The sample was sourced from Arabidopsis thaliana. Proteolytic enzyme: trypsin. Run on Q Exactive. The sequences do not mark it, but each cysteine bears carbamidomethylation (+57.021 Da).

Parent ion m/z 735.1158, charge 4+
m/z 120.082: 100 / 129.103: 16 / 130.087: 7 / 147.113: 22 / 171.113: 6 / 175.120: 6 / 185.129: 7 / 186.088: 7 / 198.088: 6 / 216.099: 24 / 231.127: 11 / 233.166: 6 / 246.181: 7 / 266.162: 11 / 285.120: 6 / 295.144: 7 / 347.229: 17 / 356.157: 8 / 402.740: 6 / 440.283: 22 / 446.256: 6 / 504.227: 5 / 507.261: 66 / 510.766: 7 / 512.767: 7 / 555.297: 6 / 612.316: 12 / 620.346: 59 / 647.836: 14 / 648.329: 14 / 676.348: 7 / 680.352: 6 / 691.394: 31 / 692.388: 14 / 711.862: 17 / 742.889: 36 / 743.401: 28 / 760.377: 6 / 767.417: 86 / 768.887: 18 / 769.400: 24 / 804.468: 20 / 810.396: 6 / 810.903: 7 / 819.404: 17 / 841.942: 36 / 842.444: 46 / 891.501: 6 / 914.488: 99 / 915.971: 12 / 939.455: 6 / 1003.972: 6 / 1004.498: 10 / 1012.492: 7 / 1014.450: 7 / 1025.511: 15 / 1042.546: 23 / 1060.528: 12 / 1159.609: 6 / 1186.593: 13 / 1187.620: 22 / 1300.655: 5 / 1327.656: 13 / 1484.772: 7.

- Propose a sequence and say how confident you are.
  KHTGPGILSM[+15.9949]ANAGANTNGSQFFICTVK [almost certain]

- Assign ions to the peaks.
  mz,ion
120.082,imm(F)
129.103,y1-H2O
130.087,y1-NH3
147.113,y1
171.113,internal-GI
186.088,internal-AN
198.088,internal-NT-H2O
216.099,internal-NT
246.181,y2
266.162,b2
295.144,internal-FF
347.229,y3
402.740,b8^2
446.256,b9^2
507.261,y4
510.766,b10-H2O^2
512.767,y8-H2O^2
555.297,b11^2
612.316,b12^2
620.346,y5
647.836,b13^2
676.348,b14^2
691.394,b7
711.862,b15^2
760.377,b16-NH3^2
767.417,y6
768.887,b16^2
804.468,b8
810.396,b17-H2O^2
810.903,b17-NH3^2
819.404,b17^2
891.501,b9
914.488,y7
939.455,b20-H2O^2
1003.972,b21-NH3^2
1012.492,b21^2
1025.511,y8-NH3
1042.546,y8
1186.593,y10
1300.655,y11
1327.656,y26-H2O^2